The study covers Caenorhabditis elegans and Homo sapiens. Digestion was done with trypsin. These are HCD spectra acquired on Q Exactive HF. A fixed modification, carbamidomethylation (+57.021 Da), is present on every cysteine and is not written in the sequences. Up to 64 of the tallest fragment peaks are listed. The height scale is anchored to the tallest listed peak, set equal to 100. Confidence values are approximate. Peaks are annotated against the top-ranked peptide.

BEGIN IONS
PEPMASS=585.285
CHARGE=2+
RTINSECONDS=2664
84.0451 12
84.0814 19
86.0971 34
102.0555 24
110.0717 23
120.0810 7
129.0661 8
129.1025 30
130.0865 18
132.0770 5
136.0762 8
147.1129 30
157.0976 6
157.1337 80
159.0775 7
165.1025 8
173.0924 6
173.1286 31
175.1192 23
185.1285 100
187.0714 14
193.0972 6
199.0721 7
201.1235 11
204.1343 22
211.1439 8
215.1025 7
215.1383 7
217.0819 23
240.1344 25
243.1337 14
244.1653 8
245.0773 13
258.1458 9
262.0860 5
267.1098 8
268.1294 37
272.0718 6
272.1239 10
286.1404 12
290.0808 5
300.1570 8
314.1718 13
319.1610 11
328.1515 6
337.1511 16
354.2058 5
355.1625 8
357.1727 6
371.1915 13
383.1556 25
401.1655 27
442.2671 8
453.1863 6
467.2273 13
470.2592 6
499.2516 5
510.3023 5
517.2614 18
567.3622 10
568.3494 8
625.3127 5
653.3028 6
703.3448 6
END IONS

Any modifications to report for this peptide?
Yes. Reportable: deamidation on N8.

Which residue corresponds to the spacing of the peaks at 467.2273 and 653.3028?
Between the peaks lies a gap of 186.0755, matching tryptophan (W), for which the residue mass is 186.0793.

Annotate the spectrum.
147.1129 = y_1; 204.1343 = y_2; 319.1610 = y_3; 517.2614 = y_5; 703.3448 = y_6; 201.1235 = b_2; 467.2273 = b_4; 653.3028 = b_5; 129.1025 = y_1-H2O; 130.0865 = y_1-NH3; 499.2516 = y_5-H2O; 173.1286 = a_2; 625.3127 = a_5; 453.1863 = EHW internal; 84.0451 = immonium E-H2O; 84.0814 = immonium K-NH3; 86.0971 = immonium L/I; 102.0555 = immonium E; 110.0717 = immonium H

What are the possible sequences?
SIEHWPTN[Deamidated]GK
Match confidence: 0.98

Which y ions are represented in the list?
y1, y2, y3, y5 and y6.